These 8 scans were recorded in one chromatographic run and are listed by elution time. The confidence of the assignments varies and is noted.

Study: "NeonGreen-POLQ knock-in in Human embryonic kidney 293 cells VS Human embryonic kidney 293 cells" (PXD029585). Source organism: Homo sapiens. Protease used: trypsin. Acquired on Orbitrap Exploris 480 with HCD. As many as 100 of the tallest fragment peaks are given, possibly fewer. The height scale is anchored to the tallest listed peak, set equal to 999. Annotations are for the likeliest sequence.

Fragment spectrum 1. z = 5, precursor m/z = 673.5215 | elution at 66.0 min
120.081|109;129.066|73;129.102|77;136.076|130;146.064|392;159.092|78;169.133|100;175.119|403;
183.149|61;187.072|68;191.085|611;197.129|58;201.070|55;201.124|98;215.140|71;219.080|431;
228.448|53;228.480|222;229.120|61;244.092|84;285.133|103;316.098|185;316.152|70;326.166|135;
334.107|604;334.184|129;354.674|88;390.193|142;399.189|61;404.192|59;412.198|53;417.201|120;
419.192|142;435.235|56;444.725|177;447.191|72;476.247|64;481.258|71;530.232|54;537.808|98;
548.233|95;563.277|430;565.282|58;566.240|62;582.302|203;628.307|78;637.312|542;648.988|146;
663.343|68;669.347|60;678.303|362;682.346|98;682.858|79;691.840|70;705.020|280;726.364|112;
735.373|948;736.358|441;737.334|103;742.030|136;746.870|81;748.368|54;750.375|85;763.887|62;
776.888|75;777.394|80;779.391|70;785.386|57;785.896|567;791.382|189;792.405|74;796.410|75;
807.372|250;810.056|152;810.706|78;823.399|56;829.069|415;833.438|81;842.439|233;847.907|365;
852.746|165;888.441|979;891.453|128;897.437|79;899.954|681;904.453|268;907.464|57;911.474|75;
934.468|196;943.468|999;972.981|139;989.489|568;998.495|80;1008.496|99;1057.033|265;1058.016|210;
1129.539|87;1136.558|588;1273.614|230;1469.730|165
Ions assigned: 829.07 = y(24)^3+; 175.12 = y(1); 847.91 = y(16)^2+; 705.02 = y(20)^3+; 904.45 = y(17)^2+; 1057.03 = y(20)^2+; 807.37 = b(9); 852.75 = y(25)^3+; 810.06 = y(23)^3+; 648.99 = y(18)^3+; 972.98 = y(18)^2+; 120.08 = F immonium; 1008.50 = y(19)^2+; 682.35 = y(13)^2+; 537.81 = y(10)^2+; 746.87 = y(14)^2+; 796.41 = y(15)^2+; 215.14 = y(6)^3+; 566.24 = b(6); 404.19 = b(9)^2+
Call: AQHGDGLGAAGGEEPAHICVECGEGFVQGAALRR isolated at M+1 (confidence 90%)
Bonds covered: 15 of 33
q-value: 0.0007
Protein match: Zinc finger protein 787 (ZNF787, Q6DD87)

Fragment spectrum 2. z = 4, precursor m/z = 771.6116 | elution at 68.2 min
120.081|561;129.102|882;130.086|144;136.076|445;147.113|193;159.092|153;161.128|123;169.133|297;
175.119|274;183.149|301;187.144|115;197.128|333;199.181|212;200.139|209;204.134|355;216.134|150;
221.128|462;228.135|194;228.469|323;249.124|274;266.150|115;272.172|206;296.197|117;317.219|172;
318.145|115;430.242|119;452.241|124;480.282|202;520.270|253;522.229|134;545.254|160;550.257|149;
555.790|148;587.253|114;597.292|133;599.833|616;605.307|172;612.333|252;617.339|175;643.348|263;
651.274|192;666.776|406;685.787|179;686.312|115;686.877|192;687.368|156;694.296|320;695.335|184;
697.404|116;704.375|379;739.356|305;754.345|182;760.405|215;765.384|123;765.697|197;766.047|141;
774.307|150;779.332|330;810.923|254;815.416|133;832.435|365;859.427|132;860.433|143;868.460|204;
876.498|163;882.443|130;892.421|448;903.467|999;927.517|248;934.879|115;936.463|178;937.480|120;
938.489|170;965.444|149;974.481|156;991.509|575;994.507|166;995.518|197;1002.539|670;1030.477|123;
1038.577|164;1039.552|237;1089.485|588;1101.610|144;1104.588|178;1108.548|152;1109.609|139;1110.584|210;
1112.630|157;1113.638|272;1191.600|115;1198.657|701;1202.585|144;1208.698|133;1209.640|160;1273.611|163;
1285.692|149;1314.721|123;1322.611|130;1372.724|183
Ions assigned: 903.47 = y(8); 129.10 = y(1)-H2O; 1198.66 = y(11); 1002.54 = y(9); 599.83 = y(11)^2+; 120.08 = F immonium; 221.13 = b(4)^2+; 136.08 = Y immonium; 704.38 = y(6); 832.44 = y(7); 204.13 = y(2); 643.35 = y(12)^2+; 810.92 = y(15)^2+; 760.41 = y(14)^2+; 480.28 = y(4); 147.11 = y(1); 1372.72 = y(13); 617.34 = y(5); 317.22 = y(3); 774.31 = b(14)-NH3^2+; 216.13 = b(2); 1285.69 = y(12); 550.26 = b(10)^2+; 130.09 = y(1)-NH3; 1101.61 = y(10); 452.24 = y(8)^2+; 296.20 = internal PVV; 934.88 = b(17)-NH3^2+
Call: SKD(-h2o)KNQCCPICNM(ox)TFSSPVVAQSHYLGK (confidence 65%); S(-h2o)KDKNQCCPICNM(ox)TFSSPVVAQSHYLGK (confidence 10%)

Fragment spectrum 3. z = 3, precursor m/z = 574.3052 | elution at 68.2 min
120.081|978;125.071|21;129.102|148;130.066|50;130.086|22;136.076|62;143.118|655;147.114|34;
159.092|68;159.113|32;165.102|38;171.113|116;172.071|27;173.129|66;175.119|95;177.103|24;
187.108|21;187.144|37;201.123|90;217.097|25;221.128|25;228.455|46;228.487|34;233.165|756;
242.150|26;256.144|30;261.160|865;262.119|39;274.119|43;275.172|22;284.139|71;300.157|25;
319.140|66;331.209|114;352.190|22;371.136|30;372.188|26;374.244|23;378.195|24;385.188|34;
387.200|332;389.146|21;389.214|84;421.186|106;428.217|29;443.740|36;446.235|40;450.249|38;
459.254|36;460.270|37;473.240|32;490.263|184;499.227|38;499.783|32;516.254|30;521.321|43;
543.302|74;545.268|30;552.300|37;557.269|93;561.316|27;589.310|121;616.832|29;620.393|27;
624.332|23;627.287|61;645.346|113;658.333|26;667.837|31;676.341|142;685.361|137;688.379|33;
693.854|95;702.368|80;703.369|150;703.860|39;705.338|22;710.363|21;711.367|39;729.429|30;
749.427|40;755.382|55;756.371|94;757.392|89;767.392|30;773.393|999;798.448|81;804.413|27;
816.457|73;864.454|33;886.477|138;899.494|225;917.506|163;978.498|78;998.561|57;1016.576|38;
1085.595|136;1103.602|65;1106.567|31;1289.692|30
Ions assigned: none
Call: unknown

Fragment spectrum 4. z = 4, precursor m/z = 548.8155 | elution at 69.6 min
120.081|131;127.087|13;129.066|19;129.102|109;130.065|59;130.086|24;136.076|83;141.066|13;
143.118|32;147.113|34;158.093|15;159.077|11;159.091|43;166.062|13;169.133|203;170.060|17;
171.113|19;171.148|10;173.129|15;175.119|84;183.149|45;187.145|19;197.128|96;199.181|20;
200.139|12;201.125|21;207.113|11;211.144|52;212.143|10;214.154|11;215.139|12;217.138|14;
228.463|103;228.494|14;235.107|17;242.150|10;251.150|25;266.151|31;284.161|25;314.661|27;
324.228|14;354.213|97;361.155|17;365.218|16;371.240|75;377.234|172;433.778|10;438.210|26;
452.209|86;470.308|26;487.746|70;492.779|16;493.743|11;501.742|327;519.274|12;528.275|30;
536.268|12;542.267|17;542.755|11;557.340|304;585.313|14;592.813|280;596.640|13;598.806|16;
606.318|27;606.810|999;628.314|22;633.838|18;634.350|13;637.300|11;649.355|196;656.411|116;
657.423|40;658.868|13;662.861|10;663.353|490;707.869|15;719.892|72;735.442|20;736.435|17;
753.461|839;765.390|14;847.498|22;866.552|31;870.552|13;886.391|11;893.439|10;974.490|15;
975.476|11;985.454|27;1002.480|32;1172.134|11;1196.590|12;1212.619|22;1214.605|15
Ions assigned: 606.81 = b(11)^2+; 753.46 = y(7); 663.35 = b(12)^2+; 501.74 = b(9)^2+; 557.34 = y(5); 169.13 = internal VP-CO; 377.23 = y(7)^2+; 656.41 = y(6); 354.21 = y(3)-NH3; 197.13 = internal VP; 452.21 = b(8)^2+; 175.12 = y(1); 371.24 = y(3); 719.89 = b(13)^2+; 211.14 = internal PL; 183.15 = internal PL-CO; 1002.48 = b(9); 866.55 = y(8); 266.15 = internal PVS-H2O; 314.66 = b(5)^2+; 985.45 = b(9)-NH3; 470.31 = y(4); 284.16 = internal PVS; 628.31 = b(5); 1212.62 = b(11); 736.44 = y(7)-NH3; 158.09 = y(1)-NH3; 974.49 = a(9); 324.23 = internal PLI; 886.39 = b(8)-NH3; 433.78 = y(8)^2+
Call: RAREDSGMVPLIIPVSVPVR isolated at M+1 (confidence 99%)
Bonds covered: 11 of 19
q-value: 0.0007
Protein match: Mitotic deacetylase-associated SANT domain protein (MIDEAS, Q6PJG2)

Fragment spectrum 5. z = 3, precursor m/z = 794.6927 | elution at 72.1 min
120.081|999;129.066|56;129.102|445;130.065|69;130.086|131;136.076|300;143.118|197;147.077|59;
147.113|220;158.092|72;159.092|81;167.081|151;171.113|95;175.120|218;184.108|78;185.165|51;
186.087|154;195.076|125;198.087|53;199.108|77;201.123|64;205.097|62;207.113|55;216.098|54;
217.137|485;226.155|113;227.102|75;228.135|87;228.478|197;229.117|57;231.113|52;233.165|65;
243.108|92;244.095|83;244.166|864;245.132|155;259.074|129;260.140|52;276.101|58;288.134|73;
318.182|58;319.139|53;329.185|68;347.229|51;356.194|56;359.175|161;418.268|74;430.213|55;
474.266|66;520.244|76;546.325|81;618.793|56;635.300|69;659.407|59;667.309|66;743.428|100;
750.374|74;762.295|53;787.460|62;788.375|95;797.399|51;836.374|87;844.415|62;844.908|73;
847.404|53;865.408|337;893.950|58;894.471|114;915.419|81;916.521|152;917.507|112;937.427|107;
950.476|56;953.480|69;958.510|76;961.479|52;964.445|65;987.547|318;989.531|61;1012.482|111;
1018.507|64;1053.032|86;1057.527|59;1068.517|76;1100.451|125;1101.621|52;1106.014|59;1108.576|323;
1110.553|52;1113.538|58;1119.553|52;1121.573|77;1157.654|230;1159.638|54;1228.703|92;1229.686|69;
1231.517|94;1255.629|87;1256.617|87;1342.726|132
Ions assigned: 120.08 = F immonium; 244.17 = y(2); 129.10 = y(1)-H2O; 1108.58 = y(9); 147.11 = y(1); 130.09 = y(1)-NH3; 259.07 = b(2)-NH3; 226.16 = y(2)-H2O; 243.11 = internal GNA; 1255.63 = y(10); 520.24 = internal KFED; 635.30 = y(5); 276.10 = b(2); 762.30 = b(7)-H2O; 319.14 = internal FGN
Call: QM(ox)FGNADMNTFPTFKFEDPK isolated at M+1 (confidence 90%)
Bonds covered: 6 of 19
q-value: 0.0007
Protein match: ATP synthase peripheral stalk subunit F6, mitochondrial (ATP5PF, P18859)

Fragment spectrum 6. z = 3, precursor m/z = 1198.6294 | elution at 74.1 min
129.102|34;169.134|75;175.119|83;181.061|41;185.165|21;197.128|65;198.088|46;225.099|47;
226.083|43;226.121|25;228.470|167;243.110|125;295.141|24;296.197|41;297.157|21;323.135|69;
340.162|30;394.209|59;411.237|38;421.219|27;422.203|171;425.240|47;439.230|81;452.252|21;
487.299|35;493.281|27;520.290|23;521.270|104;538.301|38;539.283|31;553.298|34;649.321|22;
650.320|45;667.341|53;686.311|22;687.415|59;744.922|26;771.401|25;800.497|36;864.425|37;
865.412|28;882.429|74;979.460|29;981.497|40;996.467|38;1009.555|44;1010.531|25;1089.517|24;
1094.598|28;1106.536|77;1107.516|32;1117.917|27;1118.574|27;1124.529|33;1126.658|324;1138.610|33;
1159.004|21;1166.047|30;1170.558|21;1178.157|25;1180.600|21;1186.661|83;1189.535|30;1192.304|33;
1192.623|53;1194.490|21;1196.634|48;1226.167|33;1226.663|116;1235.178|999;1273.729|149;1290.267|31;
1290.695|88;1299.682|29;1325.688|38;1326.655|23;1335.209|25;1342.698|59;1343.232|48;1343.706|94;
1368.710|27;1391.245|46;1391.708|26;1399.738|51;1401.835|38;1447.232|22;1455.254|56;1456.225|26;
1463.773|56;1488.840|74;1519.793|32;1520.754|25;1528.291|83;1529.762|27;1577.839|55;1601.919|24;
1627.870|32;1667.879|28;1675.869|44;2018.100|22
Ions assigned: 1235.18 = y(23)^2+; 1126.66 = y(10); 422.20 = b(4)-NH3; 1273.73 = y(11); 243.11 = b(2); 1226.66 = y(23)-NH3^2+; 521.27 = b(5)-NH3; 1290.70 = y(24)-NH3^2+; 1186.66 = y(22)^2+; 1528.29 = y(28)^2+; 175.12 = y(1); 439.23 = b(4); 1106.54 = b(10)-H2O; 169.13 = internal PV-CO; 1488.84 = y(13); 323.14 = b(3)-NH3; 197.13 = internal PV; 687.42 = y(6); 1463.77 = y(27)^2+; 1455.25 = y(27)-NH3^2+; 1577.84 = y(29)^2+; 1192.62 = p-NH3^3+; 667.34 = b(6); 1399.74 = y(26)^2+; 225.10 = b(2)-H2O; 425.24 = internal PVVE; 1391.25 = y(26)-NH3^2+; 650.32 = b(6)-NH3; 1675.87 = y(31)^2+; 1009.56 = y(18)^2+; 226.08 = b(2)-NH3; 296.20 = internal PVV; 538.30 = b(5); 1401.84 = y(12); 996.47 = b(9); 411.24 = a(4); 800.50 = y(7); 487.30 = y(4); 553.30 = internal PVVEQ; 1124.53 = b(10); 1192.30 = p-H2O^3+; 1226.17 = y(23)-H2O^2+; 1519.79 = y(28)-NH3^2+; 1107.52 = b(10)-NH3; 539.28 = internal PPSGLS; 340.16 = b(3); 979.46 = b(9)-NH3; 1094.60 = y(20)^2+; 421.22 = b(4)-H2O; 744.92 = y(13)^2+; 1178.16 = y(22)-NH3^2+; 226.12 = internal QP; 1601.92 = y(14); 520.29 = b(5)-H2O; 2018.10 = y(18); 649.32 = b(6)-H2O; 452.25 = internal PPSGL
Call: QNPVVEQNSQPPSGLSSNQLSKFPTQISLAQLR isolated at M+1 (confidence 98%)
Bonds covered: 20 of 32
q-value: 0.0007
Protein match: Transcription intermediary factor 1-alpha (TRIM24, O15164)

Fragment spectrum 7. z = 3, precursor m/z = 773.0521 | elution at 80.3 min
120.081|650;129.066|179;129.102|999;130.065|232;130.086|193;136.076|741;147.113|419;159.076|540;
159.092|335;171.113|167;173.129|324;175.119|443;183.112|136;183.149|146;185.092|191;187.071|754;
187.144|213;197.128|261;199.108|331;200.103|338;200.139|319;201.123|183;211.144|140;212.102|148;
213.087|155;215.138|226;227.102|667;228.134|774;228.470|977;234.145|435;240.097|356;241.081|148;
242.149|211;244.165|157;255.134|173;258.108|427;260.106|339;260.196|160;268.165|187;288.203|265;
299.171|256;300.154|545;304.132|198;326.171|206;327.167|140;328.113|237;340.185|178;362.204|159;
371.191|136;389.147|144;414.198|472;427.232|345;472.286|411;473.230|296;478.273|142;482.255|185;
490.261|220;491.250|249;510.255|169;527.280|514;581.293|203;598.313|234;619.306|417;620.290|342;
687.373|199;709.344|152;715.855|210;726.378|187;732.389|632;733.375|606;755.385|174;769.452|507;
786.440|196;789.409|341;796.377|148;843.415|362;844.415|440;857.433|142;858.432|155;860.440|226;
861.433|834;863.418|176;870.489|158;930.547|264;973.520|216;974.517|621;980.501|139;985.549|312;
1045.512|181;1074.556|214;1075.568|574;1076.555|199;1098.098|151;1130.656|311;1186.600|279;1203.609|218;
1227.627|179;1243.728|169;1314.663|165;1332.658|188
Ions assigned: 129.10 = y(1)-H2O; 861.43 = y(7); 187.07 = b(2); 732.39 = y(6); 974.52 = y(8); 1075.57 = y(9); 300.15 = b(3); 159.08 = a(2); 527.28 = b(5); 414.20 = b(4); 844.42 = y(7)-NH3; 234.15 = y(2); 147.11 = y(1); 619.31 = y(5); 843.42 = y(7)-H2O; 427.23 = internal NLAQ; 473.23 = y(4)-NH3; 1186.60 = y(10)-NH3; 299.17 = internal ALN; 598.31 = b(6); 490.26 = y(4); 1203.61 = y(10); 581.29 = b(6)-NH3; 130.09 = y(1)-NH3; 1332.66 = y(11); 726.38 = b(7); 510.26 = b(5)-NH3; 1314.66 = y(11)-H2O; 362.20 = y(3); 858.43 = b(8) M+1; 709.34 = b(7)-NH3; 796.38 = y(13)^2+; 389.15 = internal MQE; 857.43 = b(8); 371.19 = internal LEQ
Call: DALNLAQMQEQTLQ(deam)LEQQSK (confidence 75%); DALNLAQMQEQTLQLEQ(deam)QSK (confidence 20%)

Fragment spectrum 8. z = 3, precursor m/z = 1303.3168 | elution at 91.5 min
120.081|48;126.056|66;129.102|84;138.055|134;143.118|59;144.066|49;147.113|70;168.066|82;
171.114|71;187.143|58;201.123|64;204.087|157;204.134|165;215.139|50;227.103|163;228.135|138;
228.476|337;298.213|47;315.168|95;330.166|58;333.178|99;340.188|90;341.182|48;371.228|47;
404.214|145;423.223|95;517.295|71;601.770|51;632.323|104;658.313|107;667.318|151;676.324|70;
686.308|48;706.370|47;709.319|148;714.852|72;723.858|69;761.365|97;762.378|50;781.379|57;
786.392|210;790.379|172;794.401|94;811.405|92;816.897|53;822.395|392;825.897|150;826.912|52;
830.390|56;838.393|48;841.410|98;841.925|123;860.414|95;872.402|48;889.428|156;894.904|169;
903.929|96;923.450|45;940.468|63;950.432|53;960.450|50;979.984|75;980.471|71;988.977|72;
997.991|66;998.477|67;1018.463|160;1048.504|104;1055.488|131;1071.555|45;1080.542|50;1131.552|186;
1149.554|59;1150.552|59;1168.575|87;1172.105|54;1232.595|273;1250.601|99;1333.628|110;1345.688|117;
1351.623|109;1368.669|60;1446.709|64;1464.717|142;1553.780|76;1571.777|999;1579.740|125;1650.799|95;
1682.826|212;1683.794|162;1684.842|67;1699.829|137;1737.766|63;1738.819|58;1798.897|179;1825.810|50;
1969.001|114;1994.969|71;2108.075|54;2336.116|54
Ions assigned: 1571.78 = y(14); 822.40 = b(7); 1232.60 = y(11); 1682.83 = y(15)-NH3; 786.39 = y(14)^2+; 1131.55 = y(10); 1798.90 = y(16); 790.38 = b(14)^2+; 204.13 = y(2); 227.10 = internal PE; 1018.46 = y(9); 889.43 = y(8); 667.32 = b(12)-H2O^2+; 825.90 = b(15)^2+; 709.32 = b(6); 404.21 = y(4); 1464.72 = b(13); 228.14 = internal VQ; 1699.83 = y(15); 1579.74 = b(14); 841.93 = y(15)-NH3^2+; 1345.69 = y(12); 1969.00 = y(18); 1333.63 = b(12)-H2O; 1351.62 = b(12); 1048.50 = b(9); 632.32 = y(6); 333.18 = y(3); 1250.60 = b(11); 841.41 = y(15)-H2O^2+; 761.37 = y(7); 903.93 = b(17)-H2O^2+; 1650.80 = b(15); 860.41 = b(16)-H2O^2+; 315.17 = y(3)-H2O; 794.40 = a(7); 340.19 = internal LPE; 129.10 = y(1)-H2O; 1553.78 = y(14)-H2O; 988.98 = b(19)-H2O^2+; 517.30 = y(5); 171.11 = internal IG; 1994.97 = b(19); 147.11 = y(1); 676.32 = b(12)^2+; 723.86 = b(13)-H2O^2+; 997.99 = b(19)^2+; 201.12 = a(2); 1446.71 = b(13)-H2O; 1150.55 = b(10) M+1; 143.12 = internal IG-CO; 1149.55 = b(10); 330.17 = internal TID; 187.14 = internal TI-CO; 781.38 = b(14)-H2O^2+; 2108.08 = b(20); 816.90 = b(15)-H2O^2+; 215.14 = internal TI; 960.45 = b(18)-H2O^2+; 872.40 = y(8)-NH3; 371.23 = internal SIGI
Call: IDDLDHLPETTTIDASSIGIVQPELTLEQEDLAEGK isolated at M+2 (confidence 98%)
Bonds covered: 26 of 35
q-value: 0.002
Protein match: PR domain zinc finger protein 15 (PRDM15, P57071)